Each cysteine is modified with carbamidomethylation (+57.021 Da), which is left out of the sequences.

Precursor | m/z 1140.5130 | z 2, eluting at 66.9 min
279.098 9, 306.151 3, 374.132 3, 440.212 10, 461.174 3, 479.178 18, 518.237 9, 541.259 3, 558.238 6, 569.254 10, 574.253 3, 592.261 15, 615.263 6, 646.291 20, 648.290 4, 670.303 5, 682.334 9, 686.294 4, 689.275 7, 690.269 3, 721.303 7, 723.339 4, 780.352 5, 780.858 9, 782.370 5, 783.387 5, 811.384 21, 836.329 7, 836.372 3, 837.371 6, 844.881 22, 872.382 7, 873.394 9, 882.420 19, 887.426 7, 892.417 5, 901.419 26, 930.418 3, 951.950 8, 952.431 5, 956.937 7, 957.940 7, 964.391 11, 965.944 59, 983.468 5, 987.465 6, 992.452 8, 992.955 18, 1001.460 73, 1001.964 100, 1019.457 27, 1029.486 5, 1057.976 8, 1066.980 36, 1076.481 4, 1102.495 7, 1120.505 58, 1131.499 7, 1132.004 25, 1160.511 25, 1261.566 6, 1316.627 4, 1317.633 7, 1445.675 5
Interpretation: APHPDQPEFTPVQDELEAME - 99%
Elemental formula: C99H146N24O36S
Monoisotopic mass: 2279.0052 Da
Matched intensity: 80%
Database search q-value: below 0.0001
Source protein: Collagen alpha-1(XIV) chain (COL14A1, Q05707)
Location: 1771-1790
Taxon: Homo sapiens
Termini: one end was not made by the enzyme
Stretches of unproven order: A1-H3, P4-D5, P7-E8, P11-V12
Fragment assignments:
ion	m/z
y(2)	279.098
y(4)	479.178
y(5)	592.261
y(6)	721.303
y(7)	836.329
y(8)	964.391
y(10)	1160.511
y(11)	1261.566
b(3)	306.151
b(5)	518.237
b(6)	646.291
b(8)	872.382
b(9)	1019.457
b(10)	1120.505
b(12)	1316.627
b(14)++	780.352
b(15)++	844.881
b(16)++	901.419
b(17)++	965.944
b(18)++	1001.460
b(19)++	1066.980
y(4)-H2O	461.174
y(5)-H2O	574.253
b(10)-H2O	1102.495
b(15)-NH3++	836.372
b(16)-H2O++	892.417
b(17)-H2O++	956.937
b(18)-H2O++	992.452
b(18)-NH3++	992.955
b(19)-H2O++	1057.976
p-H2O++	1131.499
p-NH3++	1132.004
int PVQD	440.212
int PVQDE	569.254
int PVQDEL	682.334
b(18)++ M+1	1001.964
b(12) M+1	1317.633

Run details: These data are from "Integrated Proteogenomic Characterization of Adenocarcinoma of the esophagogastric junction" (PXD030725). Biological source: Homo sapiens. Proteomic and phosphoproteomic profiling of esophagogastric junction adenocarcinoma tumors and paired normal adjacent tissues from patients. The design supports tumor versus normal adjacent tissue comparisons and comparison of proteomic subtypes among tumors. Recorded for this sample: material: esophagogastric junction tissue. Peptides were generated by digestion with trypsin. Mass spectrometer: autoflex.